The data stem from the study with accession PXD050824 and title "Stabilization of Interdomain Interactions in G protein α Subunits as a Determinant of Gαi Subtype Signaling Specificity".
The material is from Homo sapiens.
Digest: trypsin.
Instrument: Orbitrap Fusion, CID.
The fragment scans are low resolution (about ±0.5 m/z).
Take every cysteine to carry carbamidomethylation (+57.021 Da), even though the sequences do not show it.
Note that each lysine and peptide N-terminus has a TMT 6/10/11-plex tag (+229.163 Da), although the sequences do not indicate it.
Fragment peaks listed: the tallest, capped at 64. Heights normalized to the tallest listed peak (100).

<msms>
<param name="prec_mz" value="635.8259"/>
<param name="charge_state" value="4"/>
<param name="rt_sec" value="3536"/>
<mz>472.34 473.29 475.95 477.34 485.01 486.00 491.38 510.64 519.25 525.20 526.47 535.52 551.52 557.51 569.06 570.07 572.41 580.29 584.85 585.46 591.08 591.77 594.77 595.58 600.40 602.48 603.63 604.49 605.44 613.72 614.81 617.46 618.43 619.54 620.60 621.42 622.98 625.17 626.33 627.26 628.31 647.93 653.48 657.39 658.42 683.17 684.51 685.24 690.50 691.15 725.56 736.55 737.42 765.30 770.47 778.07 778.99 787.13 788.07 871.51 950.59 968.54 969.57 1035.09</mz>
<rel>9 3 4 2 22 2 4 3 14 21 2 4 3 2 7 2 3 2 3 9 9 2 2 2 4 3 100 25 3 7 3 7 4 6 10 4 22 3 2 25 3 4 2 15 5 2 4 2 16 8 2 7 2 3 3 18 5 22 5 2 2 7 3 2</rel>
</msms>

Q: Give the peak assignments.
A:
- 472.34: y_4
- 657.39: y_6 +GQ
- 770.47: y_7 +L
- 968.54: y_9 +PT
- 485.01: y_9++
- 787.13: b_13++
- 525.20: b_13+++
- 690.50: b_18+++
- 603.63: y_17-H2O+++
- 778.07: b_13-H2O++
- 658.42: y_6 iso1
- 969.57: y_9 iso1

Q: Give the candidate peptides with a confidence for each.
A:
1. SSPVNNHHSPGQTPTLGQPEAR - 99%

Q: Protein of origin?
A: Centrosomal protein of 170 kDa (CEP170, Q5SW79), residues 1521 to 1542; number of other genes with the same peptide: 1.